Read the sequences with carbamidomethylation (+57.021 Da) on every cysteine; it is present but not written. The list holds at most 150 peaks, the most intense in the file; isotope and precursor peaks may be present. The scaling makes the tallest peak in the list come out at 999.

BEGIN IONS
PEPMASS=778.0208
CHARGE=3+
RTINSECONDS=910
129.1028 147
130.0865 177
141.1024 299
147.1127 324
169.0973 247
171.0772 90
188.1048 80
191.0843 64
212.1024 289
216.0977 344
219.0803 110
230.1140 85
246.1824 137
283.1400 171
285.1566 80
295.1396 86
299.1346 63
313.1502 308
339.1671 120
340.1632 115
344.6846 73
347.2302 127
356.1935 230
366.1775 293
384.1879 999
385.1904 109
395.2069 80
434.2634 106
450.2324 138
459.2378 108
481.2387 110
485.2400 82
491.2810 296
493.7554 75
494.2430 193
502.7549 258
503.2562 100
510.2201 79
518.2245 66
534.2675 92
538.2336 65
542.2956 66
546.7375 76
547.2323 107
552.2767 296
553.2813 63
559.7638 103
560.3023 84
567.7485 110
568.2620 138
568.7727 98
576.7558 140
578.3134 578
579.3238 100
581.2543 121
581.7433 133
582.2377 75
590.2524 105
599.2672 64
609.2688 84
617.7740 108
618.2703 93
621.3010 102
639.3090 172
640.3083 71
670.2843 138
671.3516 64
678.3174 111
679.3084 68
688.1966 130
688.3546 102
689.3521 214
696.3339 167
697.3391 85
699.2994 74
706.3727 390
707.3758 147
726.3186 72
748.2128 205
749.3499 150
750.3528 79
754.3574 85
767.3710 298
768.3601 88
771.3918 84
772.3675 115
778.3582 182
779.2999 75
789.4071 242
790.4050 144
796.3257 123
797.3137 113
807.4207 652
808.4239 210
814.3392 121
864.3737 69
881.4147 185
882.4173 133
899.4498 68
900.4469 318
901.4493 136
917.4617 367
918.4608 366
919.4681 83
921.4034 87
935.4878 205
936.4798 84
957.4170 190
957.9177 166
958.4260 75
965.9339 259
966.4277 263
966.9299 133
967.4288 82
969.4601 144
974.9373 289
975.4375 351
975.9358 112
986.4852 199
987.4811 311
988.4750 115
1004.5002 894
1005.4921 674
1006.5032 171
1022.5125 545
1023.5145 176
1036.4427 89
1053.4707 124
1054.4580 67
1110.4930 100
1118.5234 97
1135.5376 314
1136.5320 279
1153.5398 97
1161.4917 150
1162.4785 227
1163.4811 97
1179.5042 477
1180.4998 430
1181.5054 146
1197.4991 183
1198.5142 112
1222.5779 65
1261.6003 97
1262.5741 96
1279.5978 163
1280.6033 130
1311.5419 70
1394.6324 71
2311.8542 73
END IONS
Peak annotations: none
Peptide: no confident match

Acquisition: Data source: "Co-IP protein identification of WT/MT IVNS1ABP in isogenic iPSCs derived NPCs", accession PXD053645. Sampled organism(s): Homo sapiens. A new disease with severe neurological deficits and progeria symptoms is caused by IVNS1ABP mutation. Isogenic iPSC lines from patient fibroblasts were differentiated into neural progenitor cells, and IVNS1ABP was immunoprecipitated to identify protein interactors of wild type and mutant IVNS1ABP. The sample: material: iPSC-derived neural progenitor cells; extract: IVNS1ABP antibody co-immunoprecipitation. The sample was digested using trypsin. Instrument used: LTQ Orbitrap Elite. Fragmentation used: HCD.